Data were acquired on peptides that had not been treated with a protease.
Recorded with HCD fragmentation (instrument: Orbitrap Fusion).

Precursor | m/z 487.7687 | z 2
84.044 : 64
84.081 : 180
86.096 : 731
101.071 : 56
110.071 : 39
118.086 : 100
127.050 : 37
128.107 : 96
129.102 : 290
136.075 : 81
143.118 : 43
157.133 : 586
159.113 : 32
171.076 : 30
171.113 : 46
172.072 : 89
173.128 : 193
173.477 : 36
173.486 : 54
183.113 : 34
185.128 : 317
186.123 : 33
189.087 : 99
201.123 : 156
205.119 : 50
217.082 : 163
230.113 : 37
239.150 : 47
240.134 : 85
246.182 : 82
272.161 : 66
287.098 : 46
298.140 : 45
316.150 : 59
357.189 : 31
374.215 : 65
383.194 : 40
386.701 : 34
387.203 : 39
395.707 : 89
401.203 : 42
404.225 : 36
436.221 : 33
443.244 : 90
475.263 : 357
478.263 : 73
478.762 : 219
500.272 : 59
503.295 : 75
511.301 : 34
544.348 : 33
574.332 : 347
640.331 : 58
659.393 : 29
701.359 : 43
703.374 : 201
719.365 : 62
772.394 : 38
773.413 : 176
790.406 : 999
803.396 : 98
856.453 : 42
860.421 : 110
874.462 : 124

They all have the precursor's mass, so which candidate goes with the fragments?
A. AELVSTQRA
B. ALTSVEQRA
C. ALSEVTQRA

Answer: C
b and y ions that find a matching peak: 4 for A, 5 for B and 11 for C.

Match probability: 99%
Labelled peaks: y7 790.406 | imm. L/I 86.096 | a2 157.133 | y4 475.263 | y5 574.332 | b2 185.128 | p-18^2 478.762 | y6 703.374 | int. SE 217.082 | int. SE-28 189.087 | b8^2 443.244 | y7^2 395.707 | b3 272.161 | y3 374.215 | imm. E-18 84.044 | b5 500.272 | imm. Q 101.071 | b4 401.203 | b4-18 383.194 | y7-18 772.394 | int. TQ 230.113 | y7-18^2 386.701 | y3-17 357.189
Looks chimeric with: VTDNGLQKV/2 at m/z 487.27, with y1 118.086 | b2 201.123 | y2 246.182 | b3 316.150 | y5 544.348 | y7 773.413 | b8 856.453 | y8 874.462